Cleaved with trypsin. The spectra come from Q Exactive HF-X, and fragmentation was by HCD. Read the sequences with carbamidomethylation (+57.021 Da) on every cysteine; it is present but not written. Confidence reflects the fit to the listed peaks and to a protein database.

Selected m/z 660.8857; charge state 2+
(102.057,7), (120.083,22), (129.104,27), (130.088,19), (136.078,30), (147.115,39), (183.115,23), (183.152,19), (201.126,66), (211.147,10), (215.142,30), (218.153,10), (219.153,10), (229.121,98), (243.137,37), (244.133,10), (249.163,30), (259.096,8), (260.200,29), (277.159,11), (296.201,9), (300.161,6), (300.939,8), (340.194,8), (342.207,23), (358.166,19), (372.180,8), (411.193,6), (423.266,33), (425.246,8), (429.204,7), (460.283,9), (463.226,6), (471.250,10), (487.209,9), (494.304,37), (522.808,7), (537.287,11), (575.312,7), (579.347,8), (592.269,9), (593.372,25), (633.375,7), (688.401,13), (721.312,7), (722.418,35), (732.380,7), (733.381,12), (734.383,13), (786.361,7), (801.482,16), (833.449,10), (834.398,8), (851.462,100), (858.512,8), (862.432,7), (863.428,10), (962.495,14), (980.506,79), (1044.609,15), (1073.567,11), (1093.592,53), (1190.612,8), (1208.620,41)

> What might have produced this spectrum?
* YLDKLIDELAK (prob. 0.99)

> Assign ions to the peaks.
102.06 (immonium E), 129.10 (y1-H2O), 130.09 (y1-NH3), 136.08 (immonium Y), 147.12 (y1), 201.13 (y2-NH3), 218.15 (y2), 249.16 (a2), 277.16 (b2), 358.17 (internal IDE), 429.20 (internal DELA), 460.28 (y4), 522.81 (y9^2+), 575.31 (y5), 579.35 (y10^2+), 633.38 (b5), 688.40 (y6), 801.48 (y7), 1044.61 (y9)
Looks chimeric with: LDLEEEVAYIK/2 at m/z 661.36, with 229.12 (b2), 260.20 (y2), 342.21 (b3), 423.27 (y3), 471.25 (b4), 494.30 (y4), 593.37 (y5), 722.42 (y6), 851.46 (y7), 980.51 (y8), 1093.59 (y9), 1208.62 (y10)